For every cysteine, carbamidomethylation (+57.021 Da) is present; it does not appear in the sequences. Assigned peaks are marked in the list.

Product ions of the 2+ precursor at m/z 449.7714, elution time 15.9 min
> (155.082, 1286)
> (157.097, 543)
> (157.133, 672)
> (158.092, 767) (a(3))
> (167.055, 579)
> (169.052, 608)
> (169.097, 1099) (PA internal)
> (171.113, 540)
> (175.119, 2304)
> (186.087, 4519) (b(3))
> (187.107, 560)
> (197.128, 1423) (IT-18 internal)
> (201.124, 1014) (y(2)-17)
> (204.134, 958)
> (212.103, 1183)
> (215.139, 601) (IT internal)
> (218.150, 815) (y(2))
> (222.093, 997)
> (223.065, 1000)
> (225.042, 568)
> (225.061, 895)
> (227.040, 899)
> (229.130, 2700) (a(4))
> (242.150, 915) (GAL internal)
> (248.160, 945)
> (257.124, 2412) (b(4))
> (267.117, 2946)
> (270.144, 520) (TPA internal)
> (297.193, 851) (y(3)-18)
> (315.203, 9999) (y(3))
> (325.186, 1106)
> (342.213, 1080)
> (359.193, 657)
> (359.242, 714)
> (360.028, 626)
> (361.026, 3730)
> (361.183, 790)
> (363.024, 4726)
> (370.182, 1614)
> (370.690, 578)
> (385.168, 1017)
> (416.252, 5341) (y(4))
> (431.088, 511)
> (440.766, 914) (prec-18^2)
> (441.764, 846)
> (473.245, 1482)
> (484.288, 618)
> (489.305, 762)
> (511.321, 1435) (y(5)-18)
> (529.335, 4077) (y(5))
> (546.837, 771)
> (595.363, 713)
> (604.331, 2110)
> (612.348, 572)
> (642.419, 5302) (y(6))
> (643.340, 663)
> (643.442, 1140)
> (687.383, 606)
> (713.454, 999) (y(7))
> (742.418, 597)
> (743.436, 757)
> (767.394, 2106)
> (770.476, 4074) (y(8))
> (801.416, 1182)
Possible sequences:
1) GAGALITPAK	99%
Monoisotopic mass: 897.5284 Da; Precursor mass error: -0.1 ppm; Matched intensity: 50%; Bonds covered: 7 of 9; Precursor neutral mass: 897.528 Da; Residues the ladder does not order: G1-A2, A9-K10

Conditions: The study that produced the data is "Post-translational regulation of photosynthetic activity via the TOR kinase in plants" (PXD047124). Source species: Nicotiana benthamiana. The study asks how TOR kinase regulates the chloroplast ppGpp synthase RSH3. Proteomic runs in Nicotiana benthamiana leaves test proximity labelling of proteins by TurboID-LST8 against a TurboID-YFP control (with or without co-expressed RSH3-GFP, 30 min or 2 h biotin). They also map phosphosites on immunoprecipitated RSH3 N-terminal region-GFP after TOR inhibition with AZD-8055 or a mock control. Recorded for this sample: material: leaf. The digesting enzyme was trypsin. MS/MS on Q Exactive, fragmentation by HCD.